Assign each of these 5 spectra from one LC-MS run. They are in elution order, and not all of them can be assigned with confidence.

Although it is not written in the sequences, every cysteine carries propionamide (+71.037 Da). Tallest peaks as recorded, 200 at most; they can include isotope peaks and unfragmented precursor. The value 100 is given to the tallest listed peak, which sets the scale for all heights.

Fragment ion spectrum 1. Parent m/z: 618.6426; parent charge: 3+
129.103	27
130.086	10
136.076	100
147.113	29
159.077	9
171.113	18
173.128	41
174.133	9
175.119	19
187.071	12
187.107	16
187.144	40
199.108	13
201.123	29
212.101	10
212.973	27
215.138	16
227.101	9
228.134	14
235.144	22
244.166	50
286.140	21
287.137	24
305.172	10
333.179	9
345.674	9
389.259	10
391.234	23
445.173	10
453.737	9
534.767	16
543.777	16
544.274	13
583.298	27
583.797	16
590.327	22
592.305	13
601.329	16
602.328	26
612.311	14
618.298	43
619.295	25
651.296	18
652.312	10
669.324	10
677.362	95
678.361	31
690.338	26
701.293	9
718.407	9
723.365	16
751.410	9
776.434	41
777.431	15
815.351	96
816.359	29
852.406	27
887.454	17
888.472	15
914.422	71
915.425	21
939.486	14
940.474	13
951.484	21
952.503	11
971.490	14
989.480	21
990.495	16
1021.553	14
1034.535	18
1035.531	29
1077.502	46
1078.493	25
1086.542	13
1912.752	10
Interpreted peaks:
  129.103 y1-H2O
  130.086 y1-NH3
  136.076 immonium Y
  147.113 y1
  159.077 a2
  187.071 b2
  187.107 int VS
  244.166 y2
  287.137 int SAQ
  391.234 y3
  590.327 y5
  612.311 precursor-H2O(3+)
  677.362 y6
  678.361 y6 isotope
  776.434 y7
  777.431 y7 isotope
  815.351 b7
  816.359 b7 isotope
  914.422 b8
  915.425 b8 isotope
  939.486 y8
Leading candidate: GEDREIDVYVSAQFPK with an M+1 precursor (high)

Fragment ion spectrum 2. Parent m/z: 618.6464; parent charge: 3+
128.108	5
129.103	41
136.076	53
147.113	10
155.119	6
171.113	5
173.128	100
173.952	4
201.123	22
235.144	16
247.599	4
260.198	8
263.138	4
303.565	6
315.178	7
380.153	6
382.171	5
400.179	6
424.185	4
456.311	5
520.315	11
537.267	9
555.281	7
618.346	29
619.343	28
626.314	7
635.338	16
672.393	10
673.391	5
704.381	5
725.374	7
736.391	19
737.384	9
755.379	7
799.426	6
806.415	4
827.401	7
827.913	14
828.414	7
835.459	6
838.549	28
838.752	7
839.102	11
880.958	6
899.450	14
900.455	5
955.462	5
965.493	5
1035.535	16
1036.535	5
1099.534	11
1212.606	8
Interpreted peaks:
  129.103 y1-H2O
  136.076 immonium Y
  147.113 y1
  173.128 a2
  201.123 b2
  260.198 y2
  520.315 y4
  635.338 y5
  672.393 y6-CH4SO
  673.391 y6-CH4SO isotope
  736.391 y6
  737.384 b7-H2O
  755.379 b7
  827.401 y14(2+)
  835.459 y7-CH4SO
  899.450 y7
  900.455 y7 isotope
  955.462 b9
  1035.535 y9-CH4SO
  1036.535 y9-CH4SO isotope
  1099.534 y9
  1212.606 y10
Leading candidate: TVDD(-h2o)TKLAEYTDLM(ox)LK (very low) or TVD(-h2o)DTKLAEYTDLM(ox)LK (very low) or TVDDT(-h2o)KLAEYTDLM(ox)LK (very low)
The fragments leave the site open.

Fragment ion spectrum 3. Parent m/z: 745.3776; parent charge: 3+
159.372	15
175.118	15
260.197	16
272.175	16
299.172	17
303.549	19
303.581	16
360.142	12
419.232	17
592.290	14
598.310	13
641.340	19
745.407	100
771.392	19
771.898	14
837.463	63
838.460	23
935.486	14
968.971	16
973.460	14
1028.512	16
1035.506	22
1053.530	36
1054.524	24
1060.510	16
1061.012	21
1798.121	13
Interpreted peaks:
  175.118 y1
  299.172 b3
  419.232 y7(2+)
  641.340 y5
  771.392 y13-H2O(2+)
  771.898 y13-H2O(2+) isotope
  837.463 y7
  838.460 y7 isotope
  1028.512 y18-CH4SO(2+)
  1035.506 y9-H2O
  1053.530 y9
  1054.524 y9 isotope
  1060.510 y18(2+)
  1061.012 y18(2+) isotope
Leading candidate: IGQEM(ox)VQQHLSEPVATFFR with an M+1 precursor (fairly high)

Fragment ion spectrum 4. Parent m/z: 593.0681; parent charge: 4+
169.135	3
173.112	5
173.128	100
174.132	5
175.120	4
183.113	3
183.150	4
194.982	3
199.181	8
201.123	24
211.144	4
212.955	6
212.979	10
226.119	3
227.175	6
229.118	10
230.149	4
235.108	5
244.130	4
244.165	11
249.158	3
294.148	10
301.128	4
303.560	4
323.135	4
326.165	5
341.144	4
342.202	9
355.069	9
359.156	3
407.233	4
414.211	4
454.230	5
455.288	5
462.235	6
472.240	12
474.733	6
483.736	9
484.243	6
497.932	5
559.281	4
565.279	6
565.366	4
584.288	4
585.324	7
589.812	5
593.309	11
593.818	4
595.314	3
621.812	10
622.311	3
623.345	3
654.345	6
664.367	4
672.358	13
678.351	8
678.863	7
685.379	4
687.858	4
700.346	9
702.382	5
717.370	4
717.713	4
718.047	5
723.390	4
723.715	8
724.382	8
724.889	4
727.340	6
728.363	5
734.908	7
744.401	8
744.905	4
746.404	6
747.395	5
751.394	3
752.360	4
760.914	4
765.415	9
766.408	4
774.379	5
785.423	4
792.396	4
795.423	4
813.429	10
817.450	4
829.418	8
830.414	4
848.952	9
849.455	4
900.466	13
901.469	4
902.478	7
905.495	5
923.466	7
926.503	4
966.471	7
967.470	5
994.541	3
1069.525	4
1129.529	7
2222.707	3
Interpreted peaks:
  173.128 a2
  174.132 a2 isotope
  183.113 b2-H2O
  199.181 int LL-CO
  201.123 b2
  227.175 int LL
  229.118 int LD
  230.149 y2-CH4SO
  235.108 int SF
  244.130 int DK
  294.148 y2
  301.128 int YH
  342.202 int LLD
  359.156 int DDK
  407.233 y3
  414.211 int LYH
  455.288 int LLDI
  472.240 int LDDK
  474.733 y8-H2O(2+)
  483.736 y8(2+)
  559.281 b5
  565.279 y9(2+)
  589.812 y10-CH4SO(2+)
  621.812 y10(2+)
  622.311 y10(2+) isotope
  654.345 b6-H2O
  664.367 y6-CH4SO
  672.358 b6
  678.351 y11(2+)
  723.390 y18(3+)
  728.363 y6
  734.908 y12(2+)
  765.415 y7-CH4SO
  829.418 y7
  830.414 y7 isotope
  848.952 y14(2+)
  849.455 y14(2+) isotope
  900.466 b8
  901.469 b8 isotope
  902.478 y8-CH4SO
  905.495 y15(2+)
  966.471 y8
  967.470 y8 isotope
  1129.529 y9
Leading candidate: SLDDKLLDIILYHTSFSIM(ox)K with an M+1 precursor (high)

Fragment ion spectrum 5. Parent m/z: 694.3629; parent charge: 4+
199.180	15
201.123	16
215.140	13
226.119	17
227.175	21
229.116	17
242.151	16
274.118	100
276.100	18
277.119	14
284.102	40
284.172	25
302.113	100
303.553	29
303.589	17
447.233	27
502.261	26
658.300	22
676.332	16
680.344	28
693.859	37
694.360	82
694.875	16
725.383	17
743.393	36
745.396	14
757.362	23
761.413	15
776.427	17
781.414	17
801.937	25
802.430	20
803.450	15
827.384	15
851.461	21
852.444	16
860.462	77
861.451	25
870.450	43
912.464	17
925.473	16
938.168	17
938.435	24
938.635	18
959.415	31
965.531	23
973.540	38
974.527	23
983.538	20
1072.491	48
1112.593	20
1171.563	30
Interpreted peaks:
  199.180 int LL-CO
  201.123 int IS
  227.175 int LL
  229.116 int DI
  242.151 int LQ
  274.118 a2
  276.100 int QM(ox)
  284.102 b2-H2O
  284.172 y2
  302.113 b2
  447.233 y3
  680.344 y11-NH3(2+)
  745.396 y12(2+)
  801.937 y13(2+)
  851.461 y14(2+)
  860.462 y7
  959.415 b8
  965.531 y16(2+)
  973.540 y8
  1072.491 b9
  1171.563 b10
Leading candidate: DWLADDKDIVLLQM(ox)QISNLVYHK with an M+1 precursor (fairly high)

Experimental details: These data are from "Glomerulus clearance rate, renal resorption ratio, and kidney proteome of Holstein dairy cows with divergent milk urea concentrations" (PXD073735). Species: Bos taurus. The sample: strain: German Holstein; material: kidney cortex and medulla; medium: total mixed ration, 15% crude protein. Protease used: trypsin. Source instrument: Q Exactive HF.